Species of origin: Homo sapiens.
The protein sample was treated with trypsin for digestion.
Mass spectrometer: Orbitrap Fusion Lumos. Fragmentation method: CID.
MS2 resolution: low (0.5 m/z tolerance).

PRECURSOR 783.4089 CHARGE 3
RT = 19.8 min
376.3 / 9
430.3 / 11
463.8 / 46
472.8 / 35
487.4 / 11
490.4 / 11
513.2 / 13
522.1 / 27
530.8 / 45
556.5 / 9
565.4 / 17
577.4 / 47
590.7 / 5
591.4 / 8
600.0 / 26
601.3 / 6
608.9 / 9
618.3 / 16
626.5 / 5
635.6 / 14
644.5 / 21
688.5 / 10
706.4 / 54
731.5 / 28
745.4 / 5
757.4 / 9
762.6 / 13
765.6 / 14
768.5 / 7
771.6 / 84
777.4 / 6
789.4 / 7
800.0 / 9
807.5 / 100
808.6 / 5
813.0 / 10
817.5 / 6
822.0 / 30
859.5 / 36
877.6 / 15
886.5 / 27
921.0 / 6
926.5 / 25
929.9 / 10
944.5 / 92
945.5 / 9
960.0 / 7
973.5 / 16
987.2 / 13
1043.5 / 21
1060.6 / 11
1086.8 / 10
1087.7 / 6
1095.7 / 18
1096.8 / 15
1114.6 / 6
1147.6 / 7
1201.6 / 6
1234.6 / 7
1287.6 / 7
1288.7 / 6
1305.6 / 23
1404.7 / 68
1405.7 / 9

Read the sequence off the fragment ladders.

The neutral mass of the precursor (m/z 783.4089, 3+) is 2347.205 Da.

y series from the C-terminal end, starting value H2O + H+ (19.018):
y1 376.3: +357.3 = K(+229.16)
y2 490.4: +114.1 = N
y3 577.4: +87.0 = S
y4 706.4: +129.0 = E
y5 807.5: +101.1 = T
y6 944.5: +137.0 = H
y7 1043.5: +99.0 = V
y8 1114.6: +71.1 = A
y9 1201.6: +87.0 = S
Last y ion to whole peptide (MH+): 1146.6 = a gap (residues unknown)

b ions in order from the N-terminus, measured from a proton (1.007):
b2 430.3: +429.3 = a mass that would fit A + E, or L/I + S, or T + V, after taking off the terminal +229.16
b4 618.3: +188.0 = a mass that would fit G + M, or S + T
b5 731.5: +113.2 = L/I
b6 859.5: +128.0 = Q
b7 973.5: +114.0 = N
b8 1060.6: +87.1 = S
b9 1147.6: +87.0 = S
b10 1234.6: +87.0 = S
b11 1305.6: +71.0 = A
b12 1404.7: +99.1 = V

Sequence with mass gaps: [gap 429.3][gap 188.0]LQNSSSAVHTESNK[TMT6plex]. I and L are not distinguished.

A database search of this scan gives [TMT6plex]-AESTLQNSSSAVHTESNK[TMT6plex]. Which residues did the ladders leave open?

[TMT6plex]-AE weighs 429.243, for the gap of 429.3.
ST weighs 188.080, for the gap of 188.0.
Peptide mass: 2347.202 Da (calculated).

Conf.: firm
Peak identities: 376.3 -> y1 +K[TMT6plex], 490.4 -> y2 +N, 577.4 -> y3 +S, 706.4 -> y4 +E, 807.5 -> y5 +T, 944.5 -> y6 +H, 472.8 -> y6^2, 1043.5 -> y7 +V, 1114.6 -> y8 +A, 1201.6 -> y9 +S, 688.5 -> y11^2 +SS, 745.4 -> y12^2 +N, 960.0 -> y16^2, 430.3 -> b2 +[TMT6plex]-AE, 618.3 -> b4 +ST, 731.5 -> b5 +L, 859.5 -> b6 +Q, 973.5 -> b7 +N, 487.4 -> b7^2, 1060.6 -> b8 +S, 530.8 -> b8^2, 1147.6 -> b9 +S, 1234.6 -> b10 +S, 1305.6 -> b11 +A, 1404.7 -> b12 +V, 771.6 -> b13^2 +H, 822.0 -> b14^2 +T, 886.5 -> b15^2 +E, 929.9 -> b16^2 +S, 987.2 -> b17^2 +N, 789.4 -> y5-H2O, 926.5 -> y6-H2O, 565.4 -> b9-H2O^2, 608.9 -> b10-H2O^2, 1287.6 -> b11-H2O, 644.5 -> b11-H2O^2, 762.6 -> b13-H2O^2, 813.0 -> b14-H2O^2, 877.6 -> b15-H2O^2, 921.0 -> b16-H2O^2, 777.4 -> precursor-H2O^3, 808.6 -> y5+i, 945.5 -> y6+i, 1405.7 -> b12+i